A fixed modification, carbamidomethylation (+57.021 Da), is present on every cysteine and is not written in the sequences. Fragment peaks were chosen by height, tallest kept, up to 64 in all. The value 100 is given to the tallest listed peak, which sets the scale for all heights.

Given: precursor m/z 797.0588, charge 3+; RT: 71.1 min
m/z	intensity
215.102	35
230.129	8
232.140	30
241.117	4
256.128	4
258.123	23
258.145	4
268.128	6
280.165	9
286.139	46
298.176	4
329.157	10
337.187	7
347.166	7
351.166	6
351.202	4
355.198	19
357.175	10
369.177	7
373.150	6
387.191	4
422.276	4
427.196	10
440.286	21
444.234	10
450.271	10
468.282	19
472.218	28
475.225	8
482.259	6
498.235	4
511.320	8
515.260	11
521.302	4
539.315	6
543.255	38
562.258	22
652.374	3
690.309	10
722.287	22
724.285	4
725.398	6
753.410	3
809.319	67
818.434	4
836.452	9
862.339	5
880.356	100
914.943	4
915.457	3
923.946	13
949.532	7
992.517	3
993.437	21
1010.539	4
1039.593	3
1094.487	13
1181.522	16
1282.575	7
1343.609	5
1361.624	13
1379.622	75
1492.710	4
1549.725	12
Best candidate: DVAWAPSIGLPTSTIASCSQDGR
Conf.: secure
Lower-ranked matches: -
Mods: only the fixed ones; Calculated monoisotopic mass: 2388.1380 Da; Error: +6.9 ppm; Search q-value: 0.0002; Protein: Protein SEC13 homolog (SEC13, P55735); Protein positions: 217-239
Interpreted peaks:
b2: 215.102
internal-AW-CO: 230.129
y2: 232.140
internal-APS: 256.128
internal-AW: 258.123
a3: 258.145
b3-H2O: 268.128
internal-PSI-H2O: 280.165
b3: 286.139
internal-PSI: 298.176
y3-H2O: 329.157
y3: 347.166
internal-PSIG: 355.198
internal-PSIGL: 468.282
b4: 472.218
y4: 475.225
a5: 515.260
b5: 543.255
y5: 562.258
y13++: 690.309
y6: 722.287
y7: 809.319
y8-H2O: 862.339
y8: 880.356
y18-H2O++: 914.943
y18++: 923.946
b10-H2O: 992.517
y9: 993.437
y10: 1094.487
y11: 1181.522
y12: 1282.575
y13: 1379.622
y14: 1492.710
y15: 1549.725

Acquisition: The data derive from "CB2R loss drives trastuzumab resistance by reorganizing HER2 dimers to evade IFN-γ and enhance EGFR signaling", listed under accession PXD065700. The sample originates from Homo sapiens. Recorded for this sample: strain: HEK293T; material: cells; genotype: wild type. Protease: trypsin. For these measurements the instrument was Q Exactive and fragmentation was done by HCD.